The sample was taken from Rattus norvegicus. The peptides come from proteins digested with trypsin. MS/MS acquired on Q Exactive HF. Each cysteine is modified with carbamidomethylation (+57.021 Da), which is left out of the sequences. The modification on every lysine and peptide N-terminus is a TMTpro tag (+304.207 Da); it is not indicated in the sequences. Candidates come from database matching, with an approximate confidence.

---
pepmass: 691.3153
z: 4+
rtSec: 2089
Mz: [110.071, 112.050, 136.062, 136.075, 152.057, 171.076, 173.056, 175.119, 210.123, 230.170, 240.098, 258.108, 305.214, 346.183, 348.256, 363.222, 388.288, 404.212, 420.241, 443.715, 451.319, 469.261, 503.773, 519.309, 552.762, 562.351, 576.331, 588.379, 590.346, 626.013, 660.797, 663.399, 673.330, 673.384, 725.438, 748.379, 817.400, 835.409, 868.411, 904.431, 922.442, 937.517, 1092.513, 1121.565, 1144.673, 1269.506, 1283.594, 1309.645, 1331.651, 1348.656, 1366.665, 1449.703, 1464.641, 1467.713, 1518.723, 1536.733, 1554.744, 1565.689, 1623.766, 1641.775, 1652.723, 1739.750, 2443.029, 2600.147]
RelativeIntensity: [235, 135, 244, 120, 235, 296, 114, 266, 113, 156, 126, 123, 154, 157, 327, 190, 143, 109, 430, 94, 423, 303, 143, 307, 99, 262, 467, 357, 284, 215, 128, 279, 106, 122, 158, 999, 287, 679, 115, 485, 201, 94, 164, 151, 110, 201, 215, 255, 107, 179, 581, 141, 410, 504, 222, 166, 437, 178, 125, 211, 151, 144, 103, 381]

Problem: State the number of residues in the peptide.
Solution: Residues: 21.

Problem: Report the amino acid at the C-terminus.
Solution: That is lysine (K).

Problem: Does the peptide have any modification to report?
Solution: Reportable modification: yes; phosphorylation on S16.

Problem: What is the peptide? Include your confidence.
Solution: DVGDGSSTSSTGSTDS(+79.97)PDHHK [99%]

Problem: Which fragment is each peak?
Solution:
| m/z | ion |
|---|---|
| 110.071 | immonium H |
| 173.056 | internal GD |
| 305.214 | cleaved tag |
| 363.222 | y3²⁺ |
| 420.241 | b1 |
| 451.319 | y1 |
| 469.261 | y5²⁺ |
| 503.773 | y6-H3PO4²⁺ |
| 519.309 | b2 |
| 552.762 | y6²⁺ |
| 576.331 | b3 |
| 588.379 | y2 |
| 660.797 | y8²⁺ |
| 725.438 | y3 |
| 748.379 | b5 |
| 817.400 | b6-H2O |
| 835.409 | b6 |
| 904.431 | b7-H2O |
| 922.442 | b7 |
| 937.517 | y5 |
| 1092.513 | b9-H2O |
| 1121.565 | y7-H3PO4 |
| 1309.645 | y9-H3PO4 |
| 1366.665 | y10-H3PO4 |
| 1464.641 | y10 |
| 1467.713 | y11-H3PO4 |
| 1554.744 | y12-H3PO4 |
| 1565.689 | y11 |
| 1641.775 | y13-H3PO4 |
| 1652.723 | y12 |
| 1739.750 | y13 |

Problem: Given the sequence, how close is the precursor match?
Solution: The computed m/z is 691.3154; the error is therefore -0.2 ppm.